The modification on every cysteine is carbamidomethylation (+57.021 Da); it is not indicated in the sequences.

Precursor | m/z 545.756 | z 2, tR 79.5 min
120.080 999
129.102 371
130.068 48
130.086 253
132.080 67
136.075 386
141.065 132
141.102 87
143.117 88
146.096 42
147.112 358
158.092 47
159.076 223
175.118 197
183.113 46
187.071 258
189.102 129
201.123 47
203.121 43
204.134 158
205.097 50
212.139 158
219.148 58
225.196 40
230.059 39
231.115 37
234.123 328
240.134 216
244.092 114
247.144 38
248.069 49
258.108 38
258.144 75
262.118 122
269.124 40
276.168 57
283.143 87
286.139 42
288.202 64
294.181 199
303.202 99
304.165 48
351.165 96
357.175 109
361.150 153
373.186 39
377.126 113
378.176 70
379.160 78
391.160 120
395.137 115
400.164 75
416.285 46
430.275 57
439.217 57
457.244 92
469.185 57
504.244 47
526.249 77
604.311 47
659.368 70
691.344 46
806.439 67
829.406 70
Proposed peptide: (+26)-VNCSFYFK (confidence 90%)
Modifications: an acetaldehyde adduct on the N-terminus
Monoisotopic mass: 1089.4954 Da
Intensity explained: 46%
Backbone bonds with an ion: 6 of 7
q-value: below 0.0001
Observed mass: 1089.497 Da
Order not fixed by the main ion series: V1-N2
Matched peaks:
* 120.080 = imm. F
* 129.102 = y1-H2O
* 130.086 = y1-NH3
* 136.075 = imm. Y
* 147.112 = y1
* 212.139 = a2
* 240.134 = b2
* 276.168 = y2-H2O
* 294.181 = y2
* 377.126 = internal CSF-H2O
* 395.137 = internal CSF
* 400.164 = b3
* 457.244 = y3
* 469.185 = b4-H2O
* 604.311 = y4
* 691.344 = y5

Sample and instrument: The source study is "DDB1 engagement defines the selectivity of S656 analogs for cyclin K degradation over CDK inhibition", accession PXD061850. The sample material stems from Homo sapiens. Sample conditions: strain: OCI-AML5; material: cells. Protease for the digest: trypsin. The mass spectrometer used was Q Exactive HF, with HCD as the fragmentation method.